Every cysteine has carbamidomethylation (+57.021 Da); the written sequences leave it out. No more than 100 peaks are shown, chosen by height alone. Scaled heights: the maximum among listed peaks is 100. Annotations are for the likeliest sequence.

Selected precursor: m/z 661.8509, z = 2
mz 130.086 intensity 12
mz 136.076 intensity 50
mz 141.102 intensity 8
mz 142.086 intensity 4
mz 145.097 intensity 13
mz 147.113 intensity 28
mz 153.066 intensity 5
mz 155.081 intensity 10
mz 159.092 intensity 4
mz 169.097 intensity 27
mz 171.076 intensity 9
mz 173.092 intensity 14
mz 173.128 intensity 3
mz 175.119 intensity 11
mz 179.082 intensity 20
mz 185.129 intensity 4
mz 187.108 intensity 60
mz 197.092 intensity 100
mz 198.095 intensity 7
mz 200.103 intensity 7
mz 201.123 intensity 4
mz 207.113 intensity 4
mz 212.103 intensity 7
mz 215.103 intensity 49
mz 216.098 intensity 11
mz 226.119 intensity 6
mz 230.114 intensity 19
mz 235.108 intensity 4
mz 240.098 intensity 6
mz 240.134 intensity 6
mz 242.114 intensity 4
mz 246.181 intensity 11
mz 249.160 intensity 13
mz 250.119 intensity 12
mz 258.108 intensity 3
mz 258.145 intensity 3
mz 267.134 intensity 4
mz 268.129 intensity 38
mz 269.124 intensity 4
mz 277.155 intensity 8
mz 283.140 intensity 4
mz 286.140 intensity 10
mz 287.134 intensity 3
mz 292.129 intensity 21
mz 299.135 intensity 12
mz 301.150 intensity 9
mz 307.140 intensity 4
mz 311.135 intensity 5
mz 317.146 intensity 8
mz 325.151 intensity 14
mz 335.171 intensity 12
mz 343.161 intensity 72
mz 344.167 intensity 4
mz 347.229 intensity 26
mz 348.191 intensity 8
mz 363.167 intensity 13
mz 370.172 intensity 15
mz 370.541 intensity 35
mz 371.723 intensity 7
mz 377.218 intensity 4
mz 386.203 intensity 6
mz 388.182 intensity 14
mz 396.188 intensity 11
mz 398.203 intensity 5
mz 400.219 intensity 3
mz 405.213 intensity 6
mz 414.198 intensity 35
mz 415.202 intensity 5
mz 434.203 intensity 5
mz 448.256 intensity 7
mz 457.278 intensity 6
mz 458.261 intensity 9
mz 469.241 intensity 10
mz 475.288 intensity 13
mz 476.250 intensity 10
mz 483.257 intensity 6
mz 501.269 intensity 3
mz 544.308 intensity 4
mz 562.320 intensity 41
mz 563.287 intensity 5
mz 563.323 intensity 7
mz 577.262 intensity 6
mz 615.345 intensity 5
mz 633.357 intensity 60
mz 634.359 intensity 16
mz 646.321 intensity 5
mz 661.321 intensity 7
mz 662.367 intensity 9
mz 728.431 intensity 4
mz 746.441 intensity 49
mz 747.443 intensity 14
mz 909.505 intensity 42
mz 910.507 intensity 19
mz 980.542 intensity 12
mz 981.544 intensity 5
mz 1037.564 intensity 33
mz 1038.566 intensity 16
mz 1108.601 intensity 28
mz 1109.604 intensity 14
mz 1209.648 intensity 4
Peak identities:
m/z 130.09: y1-NH3
m/z 136.08: imm Y
m/z 145.10: TA-CO internal
m/z 147.11: y1
m/z 155.08: TA-H2O internal
m/z 173.09: TA internal
m/z 173.13: TV-CO internal
m/z 185.13: IA internal
m/z 187.11: a2
m/z 197.09: b2-H2O
m/z 198.10: b2-H2O isotope
m/z 200.10: AGA internal
m/z 201.12: TV internal
m/z 207.11: AY-CO internal
m/z 212.10: QT-H2O internal
m/z 215.10: b2
m/z 216.10: SQ internal
m/z 230.11: QT internal
m/z 235.11: AY internal
m/z 246.18: y2
m/z 249.16: YI-CO internal
m/z 258.15: a3
m/z 268.13: b3-H2O
m/z 269.12: ASQ-H2O internal
m/z 277.16: YI internal
m/z 286.14: b3
m/z 287.13: ASQ internal
m/z 292.13: GAY internal
m/z 299.14: SQT-H2O internal
m/z 301.15: TAGA internal
m/z 317.15: SQT internal
m/z 325.15: b4-H2O
m/z 343.16: b4
m/z 344.17: b4 isotope
m/z 347.23: y3
m/z 348.19: AYI internal
m/z 363.17: AGAY internal
m/z 386.20: a5
m/z 388.18: ASQT internal
m/z 396.19: b5-H2O
m/z 400.22: IASQ internal
m/z 405.21: GAYI internal
m/z 414.20: b5
m/z 415.20: b5 isotope
m/z 457.28: y4-H2O
m/z 458.26: y4-NH3
m/z 475.29: y4
m/z 544.31: y5-H2O
m/z 562.32: y5
m/z 563.32: y5 isotope
m/z 577.26: b6
m/z 615.35: y6-H2O
m/z 633.36: y6
m/z 634.36: y6 isotope
m/z 728.43: y7-H2O
m/z 746.44: y7
m/z 747.44: y7 isotope
m/z 909.51: y8
m/z 910.51: y8 isotope
m/z 980.54: y9
m/z 981.54: y9 isotope
m/z 1037.56: y10
m/z 1038.57: y10 isotope
m/z 1108.60: y11
m/z 1109.60: y11 isotope
m/z 1209.65: y12
Putative peptide: [Acetyl]-ATAGAYIASQTVK
How sure: 99%
Other contenders: -
PTMs: acetylation on the N-terminus; Elemental formula: C58H95N15O20; Monoisotopic mass: 1321.6878 Da; Cleavages seen: 12 of 12; Protein's organism: Homo sapiens

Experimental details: The specimen is from Homo sapiens. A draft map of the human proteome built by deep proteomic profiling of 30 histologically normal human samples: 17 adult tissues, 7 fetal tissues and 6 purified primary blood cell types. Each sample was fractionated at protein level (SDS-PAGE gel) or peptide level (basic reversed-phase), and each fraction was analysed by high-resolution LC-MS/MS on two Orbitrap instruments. Sample conditions: clinical group: histologically normal; time: fetal; material: ovary; extract: SDS-PAGE gel protein fractionation; method: gel fractionation, LTQ Orbitrap Velos; fraction: 21. Digestion was done with trypsin. The fragmentation method was HCD.